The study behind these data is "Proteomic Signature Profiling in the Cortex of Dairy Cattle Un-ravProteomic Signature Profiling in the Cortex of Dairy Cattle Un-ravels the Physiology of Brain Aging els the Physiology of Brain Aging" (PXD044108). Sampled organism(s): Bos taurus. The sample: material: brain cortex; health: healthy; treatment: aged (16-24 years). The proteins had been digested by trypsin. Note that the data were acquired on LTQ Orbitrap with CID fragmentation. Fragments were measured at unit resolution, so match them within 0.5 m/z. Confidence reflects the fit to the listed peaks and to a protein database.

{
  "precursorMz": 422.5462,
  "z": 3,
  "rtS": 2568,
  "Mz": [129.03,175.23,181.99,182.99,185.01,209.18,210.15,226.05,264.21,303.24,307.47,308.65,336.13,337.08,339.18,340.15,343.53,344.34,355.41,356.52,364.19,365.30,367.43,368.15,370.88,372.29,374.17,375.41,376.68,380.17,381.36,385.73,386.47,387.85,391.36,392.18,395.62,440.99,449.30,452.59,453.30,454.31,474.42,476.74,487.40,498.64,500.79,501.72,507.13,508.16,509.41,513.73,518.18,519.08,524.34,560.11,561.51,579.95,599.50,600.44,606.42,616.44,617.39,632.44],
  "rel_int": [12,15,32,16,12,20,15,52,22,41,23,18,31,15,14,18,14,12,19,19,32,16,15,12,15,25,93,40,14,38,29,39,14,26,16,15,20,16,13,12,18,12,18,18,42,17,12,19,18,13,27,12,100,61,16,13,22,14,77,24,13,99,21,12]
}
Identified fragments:
  474.42 y4
  561.51 y5 +S
  632.44 y6 +A
  374.17 y7^2 +D
  303.24 b3 +SKS
  453.30 b9^2
Proposed sequence: SKSESDASLDVK (probable, 95%)
Molecular formula: C51H88N14O23
Theoretical neutral mass: 1264.6147 Da
Mass error: +1.7 ppm
Explained intensity: 13%
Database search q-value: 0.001
From protein: Ankyrin 2 (ANK2, A0AAA9T728)
Observed mass: 1264.617 Da
Stretches of unproven order: S1-S3, E4-S5, D10-K12